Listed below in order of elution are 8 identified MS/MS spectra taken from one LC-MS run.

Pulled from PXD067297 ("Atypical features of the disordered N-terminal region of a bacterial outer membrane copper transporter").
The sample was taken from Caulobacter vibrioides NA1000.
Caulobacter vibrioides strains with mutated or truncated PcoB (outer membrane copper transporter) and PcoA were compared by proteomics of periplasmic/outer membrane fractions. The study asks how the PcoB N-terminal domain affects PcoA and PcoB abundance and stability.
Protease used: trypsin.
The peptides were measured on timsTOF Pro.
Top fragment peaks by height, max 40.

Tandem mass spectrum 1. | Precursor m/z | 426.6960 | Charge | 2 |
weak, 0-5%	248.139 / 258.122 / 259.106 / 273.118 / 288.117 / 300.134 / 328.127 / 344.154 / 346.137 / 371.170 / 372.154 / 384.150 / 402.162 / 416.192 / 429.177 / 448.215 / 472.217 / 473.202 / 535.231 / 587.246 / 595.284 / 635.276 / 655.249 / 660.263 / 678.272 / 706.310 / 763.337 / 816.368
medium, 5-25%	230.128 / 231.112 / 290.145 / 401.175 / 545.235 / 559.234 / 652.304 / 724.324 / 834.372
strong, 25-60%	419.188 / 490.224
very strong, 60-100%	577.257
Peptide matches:
1. QFSAEDR (0.99)
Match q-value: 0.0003 | Protein's organism: Caulobacter vibrioides | Measured neutral mass: 851.377 Da
Peaks accounted for:
290.15  y2
419.19  y3
490.22  y4
577.26  y5
724.32  y6
678.27  b6
273.12  y2-NH3
401.18  y3-H2O
402.16  y3-NH3
472.22  y4-H2O
473.20  y4-NH3
706.31  y6-H2O
258.12  b2-H2O
259.11  b2-NH3
346.14  b3-NH3
416.19  b4-H2O
545.24  b5-H2O
660.26  b6-H2O
248.14  a2
288.12  int SAE

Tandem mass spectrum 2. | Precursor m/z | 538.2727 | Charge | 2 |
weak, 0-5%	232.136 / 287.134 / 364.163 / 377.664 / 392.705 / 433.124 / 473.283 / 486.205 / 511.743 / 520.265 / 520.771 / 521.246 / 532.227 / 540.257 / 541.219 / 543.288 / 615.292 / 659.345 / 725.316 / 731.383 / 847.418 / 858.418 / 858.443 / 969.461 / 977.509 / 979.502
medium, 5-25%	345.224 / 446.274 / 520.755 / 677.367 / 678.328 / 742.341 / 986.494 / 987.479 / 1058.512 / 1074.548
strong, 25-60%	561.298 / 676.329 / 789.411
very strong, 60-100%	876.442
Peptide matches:
1. AQSLDDTIGR (0.99)
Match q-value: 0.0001 | Protein's organism: Caulobacter vibrioides | Measured neutral mass: 1074.531 Da
Peaks accounted for:
345.22  y3
446.27  y4
561.30  y5
676.33  y6
789.41  y7
876.44  y8
287.13  b3
543.29  y5-H2O
858.44  y8-H2O
986.49  y9-H2O
987.48  y9-NH3

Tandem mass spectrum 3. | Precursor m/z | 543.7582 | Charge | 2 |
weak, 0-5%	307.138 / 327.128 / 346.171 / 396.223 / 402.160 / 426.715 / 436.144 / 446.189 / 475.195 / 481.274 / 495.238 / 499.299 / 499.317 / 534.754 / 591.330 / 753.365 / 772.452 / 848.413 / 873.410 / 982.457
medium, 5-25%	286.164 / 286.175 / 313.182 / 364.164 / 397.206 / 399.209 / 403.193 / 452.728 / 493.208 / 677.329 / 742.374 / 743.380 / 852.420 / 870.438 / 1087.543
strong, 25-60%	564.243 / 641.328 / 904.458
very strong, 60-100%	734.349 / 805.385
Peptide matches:
1. DTQTPFYSK (0.99)
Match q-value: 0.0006 | Measured neutral mass: 1085.502 Da
Peaks accounted for:
397.21  y3
641.33  y5
742.37  y6
870.44  y7
446.19  b4
852.42  y7-H2O
426.72  y7-H2O(2+)
327.13  b3-H2O
534.75  precursor-H2O(2+)

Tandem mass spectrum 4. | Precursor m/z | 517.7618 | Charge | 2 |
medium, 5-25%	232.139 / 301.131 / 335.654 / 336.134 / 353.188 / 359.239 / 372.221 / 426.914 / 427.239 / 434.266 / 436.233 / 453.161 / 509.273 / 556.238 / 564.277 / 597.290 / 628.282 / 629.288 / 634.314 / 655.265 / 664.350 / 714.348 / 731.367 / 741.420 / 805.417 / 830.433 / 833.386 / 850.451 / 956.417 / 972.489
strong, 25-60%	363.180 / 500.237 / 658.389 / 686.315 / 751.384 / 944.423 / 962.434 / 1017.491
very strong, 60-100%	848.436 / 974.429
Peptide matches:
1. WPSTESLSK (0.99)
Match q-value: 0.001 | Protein's organism: Caulobacter vibrioides | Measured neutral mass: 1033.509 Da
Peaks accounted for:
434.27  y4
664.35  y6
751.38  y7
848.44  y8
830.43  y8-H2O

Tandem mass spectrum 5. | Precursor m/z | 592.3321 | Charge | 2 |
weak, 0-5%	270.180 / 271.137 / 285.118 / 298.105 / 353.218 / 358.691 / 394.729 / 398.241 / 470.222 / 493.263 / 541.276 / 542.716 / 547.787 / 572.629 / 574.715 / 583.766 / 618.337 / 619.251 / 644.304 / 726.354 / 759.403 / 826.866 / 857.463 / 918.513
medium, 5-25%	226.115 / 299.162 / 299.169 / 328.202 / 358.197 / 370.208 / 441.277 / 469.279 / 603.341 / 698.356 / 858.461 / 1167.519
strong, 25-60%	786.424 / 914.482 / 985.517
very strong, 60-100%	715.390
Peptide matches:
1. VVAGAAPGSLWR (0.99)
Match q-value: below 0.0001 | Protein's organism: Caulobacter vibrioides | Measured neutral mass: 1182.650 Da
Peaks accounted for:
618.34  y5
715.39  y6
358.20  y6(2+)
786.42  y7
857.46  y8
914.48  y9
985.52  y10
493.26  y10(2+)
270.18  b3
398.24  b5
469.28  b6
698.36  y6-NH3
299.17  int VAGA
541.28  int PGSLW

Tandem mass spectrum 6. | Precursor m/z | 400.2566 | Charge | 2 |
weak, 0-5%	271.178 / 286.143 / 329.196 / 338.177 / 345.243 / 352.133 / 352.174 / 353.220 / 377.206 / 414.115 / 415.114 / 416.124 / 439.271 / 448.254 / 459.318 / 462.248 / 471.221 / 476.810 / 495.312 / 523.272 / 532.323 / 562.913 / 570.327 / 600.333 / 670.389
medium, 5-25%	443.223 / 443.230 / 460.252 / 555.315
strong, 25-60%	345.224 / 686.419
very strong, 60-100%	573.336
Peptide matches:
1. IILDGLR (0.99)
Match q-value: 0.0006 | Protein's organism: Caulobacter vibrioides | Measured neutral mass: 798.499 Da
Peaks accounted for:
345.22  y3
460.25  y4
573.34  y5
686.42  y6
271.18  y2-NH3
443.22  y4-NH3
555.32  y5-H2O

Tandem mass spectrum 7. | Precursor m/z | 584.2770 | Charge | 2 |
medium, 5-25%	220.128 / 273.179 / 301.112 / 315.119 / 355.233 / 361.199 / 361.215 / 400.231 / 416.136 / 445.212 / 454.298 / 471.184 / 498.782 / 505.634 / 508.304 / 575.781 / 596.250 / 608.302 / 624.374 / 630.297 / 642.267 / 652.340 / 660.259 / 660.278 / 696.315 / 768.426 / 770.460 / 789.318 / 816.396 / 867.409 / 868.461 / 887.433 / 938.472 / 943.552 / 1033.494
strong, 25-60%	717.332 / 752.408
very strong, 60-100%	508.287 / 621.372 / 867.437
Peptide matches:
1. GGDADMLFVSR (0.99)
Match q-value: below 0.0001 | Protein's organism: Caulobacter vibrioides | Measured neutral mass: 1166.539 Da
Peaks accounted for:
361.22  y3
508.29  y4
621.37  y5
752.41  y6
867.44  y7
938.47  y8
301.11  b4
416.14  b5
660.26  b7
642.27  b7-H2O
789.32  b8-H2O

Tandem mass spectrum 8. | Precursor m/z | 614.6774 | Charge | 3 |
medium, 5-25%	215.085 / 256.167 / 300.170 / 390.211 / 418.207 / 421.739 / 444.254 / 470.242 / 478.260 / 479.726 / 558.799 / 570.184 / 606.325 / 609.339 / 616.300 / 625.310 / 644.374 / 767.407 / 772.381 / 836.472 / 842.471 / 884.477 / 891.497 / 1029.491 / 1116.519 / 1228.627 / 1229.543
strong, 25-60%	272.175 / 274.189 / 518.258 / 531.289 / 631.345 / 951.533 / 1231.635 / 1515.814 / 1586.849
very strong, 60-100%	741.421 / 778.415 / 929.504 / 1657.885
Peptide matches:
1. ALAAGVKPENIFIEDVR (0.99)
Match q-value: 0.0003 | Protein's organism: Caulobacter vibrioides | Measured neutral mass: 1841.010 Da
Peaks accounted for:
274.19  y2
518.26  y4
631.35  y5
778.42  y6
891.50  y7
1231.64  y10
1515.81  y13
1586.85  y14
1657.89  y15
256.17  b3
951.53  b10